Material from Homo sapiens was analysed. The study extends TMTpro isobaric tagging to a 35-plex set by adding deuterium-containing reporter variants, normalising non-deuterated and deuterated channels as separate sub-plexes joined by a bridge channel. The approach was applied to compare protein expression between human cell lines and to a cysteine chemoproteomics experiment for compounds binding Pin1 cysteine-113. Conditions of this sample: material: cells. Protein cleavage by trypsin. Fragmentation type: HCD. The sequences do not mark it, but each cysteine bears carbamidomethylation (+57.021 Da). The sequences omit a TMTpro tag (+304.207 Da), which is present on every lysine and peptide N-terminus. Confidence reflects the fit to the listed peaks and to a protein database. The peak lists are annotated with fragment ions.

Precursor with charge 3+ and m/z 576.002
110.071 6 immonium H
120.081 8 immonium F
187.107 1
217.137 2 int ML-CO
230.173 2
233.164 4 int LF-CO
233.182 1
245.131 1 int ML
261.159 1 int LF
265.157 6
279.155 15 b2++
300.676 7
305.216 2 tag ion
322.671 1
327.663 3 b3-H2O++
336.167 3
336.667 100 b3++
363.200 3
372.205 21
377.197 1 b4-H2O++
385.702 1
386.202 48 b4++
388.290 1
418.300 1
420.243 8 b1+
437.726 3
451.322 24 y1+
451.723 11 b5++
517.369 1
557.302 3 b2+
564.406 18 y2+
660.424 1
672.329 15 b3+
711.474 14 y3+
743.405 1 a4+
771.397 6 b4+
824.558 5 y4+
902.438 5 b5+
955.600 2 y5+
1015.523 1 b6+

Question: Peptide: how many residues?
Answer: 9 amino acid residues.

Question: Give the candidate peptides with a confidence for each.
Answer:
1) DHDVMLFLK - very strong

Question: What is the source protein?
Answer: Ubiquitin carboxyl-terminal hydrolase 7 (USP7, Q93009), residues 682 to 690.